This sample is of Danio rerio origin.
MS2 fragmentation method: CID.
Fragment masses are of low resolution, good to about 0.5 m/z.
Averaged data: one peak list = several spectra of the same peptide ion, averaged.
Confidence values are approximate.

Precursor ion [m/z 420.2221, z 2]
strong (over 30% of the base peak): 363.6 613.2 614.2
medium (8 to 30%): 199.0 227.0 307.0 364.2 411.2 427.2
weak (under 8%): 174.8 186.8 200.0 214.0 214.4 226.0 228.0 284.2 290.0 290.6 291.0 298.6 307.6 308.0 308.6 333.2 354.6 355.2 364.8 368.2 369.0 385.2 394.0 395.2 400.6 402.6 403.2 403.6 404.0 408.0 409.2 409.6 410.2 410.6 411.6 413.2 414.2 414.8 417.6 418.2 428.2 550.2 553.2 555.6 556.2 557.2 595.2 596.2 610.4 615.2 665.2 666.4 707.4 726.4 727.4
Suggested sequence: ILGEHDR
Assignment confidence: secure, 99%
Mods: none
Chemical formula: C35H58N12O12
Calculated mass: 838.4297 Da
Backbone bonds with an ion: 6 of 6
Order not fixed by the main ion series: none
Peak identities: 199.0 a2 | 227.0 b2 | 290.0 y2 | 307.0 y5²⁺ | 363.6 y6²⁺ | 385.2 a4 | 409.2 y3-H2O | 411.2 prec-H2O²⁺ | 427.2 y3 | 428.2 y3 M+1 | 550.2 b5 | 556.2 y4 | 557.2 y4 M+1 | 613.2 y5 | 614.2 y5 M+1 | 665.2 b6 | 726.4 y6 | 727.4 y6 M+1